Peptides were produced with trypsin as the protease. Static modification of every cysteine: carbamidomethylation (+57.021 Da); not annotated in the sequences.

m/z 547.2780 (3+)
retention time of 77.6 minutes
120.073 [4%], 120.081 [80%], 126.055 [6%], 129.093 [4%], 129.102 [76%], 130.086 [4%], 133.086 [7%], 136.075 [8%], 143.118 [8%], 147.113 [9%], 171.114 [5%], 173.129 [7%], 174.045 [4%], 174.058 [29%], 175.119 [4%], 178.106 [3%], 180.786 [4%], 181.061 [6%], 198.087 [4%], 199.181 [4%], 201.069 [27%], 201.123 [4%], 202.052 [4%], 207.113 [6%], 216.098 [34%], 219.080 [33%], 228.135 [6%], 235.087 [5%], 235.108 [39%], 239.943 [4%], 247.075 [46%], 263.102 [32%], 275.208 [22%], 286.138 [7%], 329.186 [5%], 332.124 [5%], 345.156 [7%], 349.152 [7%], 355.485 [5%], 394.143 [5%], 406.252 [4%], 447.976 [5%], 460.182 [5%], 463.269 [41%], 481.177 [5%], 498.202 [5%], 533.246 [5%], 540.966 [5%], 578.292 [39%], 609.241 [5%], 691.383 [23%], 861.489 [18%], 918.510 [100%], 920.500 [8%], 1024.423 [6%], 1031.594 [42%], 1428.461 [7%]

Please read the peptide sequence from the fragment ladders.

Taking the precursor at m/z 547.2780 with its charge of 3+, we get a neutral mass of 1638.812 Da.

y series (read from the C-terminus; start 19.018, water plus a proton):
y1 147.113: +128.095 = K
y2 275.208: +128.095 = K
y3 406.252: +131.044 = M
y4 463.269: +57.017 = G
y5 578.292: +115.023 = D
y6 691.383: +113.091 = L/I
y8 861.489: +170.106 = a gap, perhaps A + V, or G + L/I
y9 918.510: +57.021 = G
y10 1031.594: +113.084 = L/I
Beyond the last y ion, up to the whole peptide (MH+): 608.23 = a gap, not read here

b ions in order from the N-terminus, measured from a proton (1.007):
b2 247.075: +246.068 = a gap, perhaps D + M
b3 394.143: +147.068 = F
b4 481.177: +87.034 = S
b5 609.241: +128.064 = Q

What the steps support is {246.068}FSQLG{170.106}LDGMKK; they leave the rest open. L stands for leucine or isoleucine, which have the same mass.

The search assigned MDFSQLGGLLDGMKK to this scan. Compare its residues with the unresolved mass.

246.068 = MD (calculated 246.067)
170.106 = GL (calculated 170.106)
Its calculated mass is 1638.811 Da, and the precursor gives 1638.812.

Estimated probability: 99%
What each peak is:
| m/z | ion |
|---|---|
| 147.11 | y1 |
| 275.21 | y2 |
| 406.25 | y3 |
| 463.27 | y4 |
| 578.29 | y5 |
| 691.38 | y6 |
| 861.49 | y8 |
| 918.51 | y9 |
| 1031.59 | y10 |
| 247.08 | b2 |
| 394.14 | b3 |
| 481.18 | b4 |
| 609.24 | b5 |
| 129.10 | y1-18 |
| 130.09 | y1-17 |
| 219.08 | a2 |
| 143.12 | int LG-28 |
| 171.11 | int LG |
| 198.09 | int SQ-18 |
| 207.11 | int FS-28 |
| 216.10 | int SQ |
| 228.14 | int LGG |
| 235.11 | int FS |
| 263.10 | int DF |
| 286.14 | int LDG |
| 329.19 | int SQL |
| 120.08 | immonium F |